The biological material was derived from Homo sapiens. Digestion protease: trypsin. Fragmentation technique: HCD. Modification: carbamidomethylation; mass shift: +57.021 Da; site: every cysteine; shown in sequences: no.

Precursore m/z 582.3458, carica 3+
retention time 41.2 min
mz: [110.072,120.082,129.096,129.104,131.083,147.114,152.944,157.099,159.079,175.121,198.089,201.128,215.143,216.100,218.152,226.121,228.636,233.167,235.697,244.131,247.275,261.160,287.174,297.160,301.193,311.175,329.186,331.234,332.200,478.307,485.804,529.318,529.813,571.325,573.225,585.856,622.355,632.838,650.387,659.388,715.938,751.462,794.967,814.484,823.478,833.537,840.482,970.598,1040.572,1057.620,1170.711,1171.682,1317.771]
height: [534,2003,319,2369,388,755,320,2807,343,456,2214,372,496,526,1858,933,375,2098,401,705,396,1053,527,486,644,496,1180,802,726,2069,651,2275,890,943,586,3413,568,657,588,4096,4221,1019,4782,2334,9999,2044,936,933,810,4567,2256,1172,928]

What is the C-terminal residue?
K = lysine.

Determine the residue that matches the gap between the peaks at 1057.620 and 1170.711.
The difference is 113.091, which corresponds to leucine or isoleucine (L/I), residue mass 113.084.

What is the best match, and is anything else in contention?
VGSALFLSHNLKFLAK
Confidence: 99%

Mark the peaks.
| m/z | ion |
|---|---|
| 823.478 | y15 2+ |
| 794.967 | y14 2+ |
| 1057.620 | y9 |
| 715.938 | y12 2+ |
| 659.388 | y11 2+ |
| 585.856 | y10 2+ |
| 157.099 | b2 |
| 129.104 | a2 |
| 814.484 | y15-H2O 2+ |
| 529.318 | y9 2+ |
| 1170.711 | y10 |
| 198.089 | internal GSA-H2O |
| 233.167 | internal LF-CO |
| 478.307 | y4 |
| 833.537 | y7 |
| 120.082 | imm. F |
| 218.152 | y2 |
| 329.186 | internal GSAL |
| 261.160 | internal LF |
| 751.462 | y13 2+ |
| 226.121 | b3-H2O |
| 970.598 | y8 |
| 1317.771 | y11 |
| 1040.572 | y9-NH3 |
| 331.234 | y3 |
| 147.114 | y1 |
| 332.200 | internal ALF |
| 244.131 | b3 |
| 485.804 | y8 2+ |
| 650.387 | y11-H2O 2+ |
| 110.072 | imm. H |
| 216.100 | internal GSA |
| 297.160 | b4-H2O |
| 131.083 | internal SA-CO |
| 201.128 | y2-NH3 |
| 159.079 | internal SA |

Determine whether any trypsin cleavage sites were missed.
1, located after K12.

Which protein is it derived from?
Kallistatin (SERPINA4, P29622), residues 139 to 154.

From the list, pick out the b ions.
b2 and b3.

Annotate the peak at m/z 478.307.
The peak at m/z 478.307 is y4: the last 4 residues (FLAK), charge 1+.